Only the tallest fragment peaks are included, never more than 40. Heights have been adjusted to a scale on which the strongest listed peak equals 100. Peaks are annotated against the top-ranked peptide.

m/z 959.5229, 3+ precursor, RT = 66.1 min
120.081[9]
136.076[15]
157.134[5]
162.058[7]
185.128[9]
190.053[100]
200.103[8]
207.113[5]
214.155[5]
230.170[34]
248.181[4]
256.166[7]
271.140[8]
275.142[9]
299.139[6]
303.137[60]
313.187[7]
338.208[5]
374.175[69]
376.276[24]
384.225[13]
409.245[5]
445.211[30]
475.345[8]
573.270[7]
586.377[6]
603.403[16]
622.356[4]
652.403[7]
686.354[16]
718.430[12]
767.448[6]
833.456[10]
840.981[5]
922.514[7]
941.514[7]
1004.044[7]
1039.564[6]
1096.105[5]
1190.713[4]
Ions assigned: 120.081 [imm. F], 136.076 [imm. Y], 157.134 [int(IA-CO)], 162.058 [a1], 185.128 [int(IA)], 190.053 [b1], 200.103 [int(AQ)], 230.170 [intact tag], 256.166 [int(IAA)], 271.140 [int(AAQ)], 275.142 [a2], 303.137 [b2], 313.187 [int(AQL)], 374.175 [b3], 376.276 [y1], 384.225 [int(IAAQ)], 445.211 [b4], 475.345 [y2], 573.270 [b5], 586.377 [y3-NH3], 603.403 [y3], 622.356 [b6-CH4SO], 652.403 [y7++], 686.354 [b6], 718.430 [y4], 767.448 [y9++], 833.456 [y5], 840.981 [y10++], 922.514 [y11++], 1004.044 [y12++], 1039.564 [y13++], 1096.105 [y14++], 1190.713 [y6]
Suggested sequence: (ac)-M(ox)IAAQLLAYYFTELK(tmt)DDQVK(tmt)
Confidence: secure, 99%
Modified residues: acetylation on the N-terminus, oxidation on M1, a TMT 6/10/11-plex tag on K15 and a TMT 6/10/11-plex tag on K20; Calculated monoisotopic mass: 2875.5447 Da; Precursor error: +0.7 ppm; Intensity explained: 94%; From protein: Hexokinase-1 (Hk1, P05708)

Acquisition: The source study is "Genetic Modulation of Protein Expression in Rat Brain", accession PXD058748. Taxon: Rattus norvegicus. Conditions of this sample: material: whole brain. The protease here was trypsin. The instrument in this experiment was Orbitrap Fusion; ions were fragmented by HCD.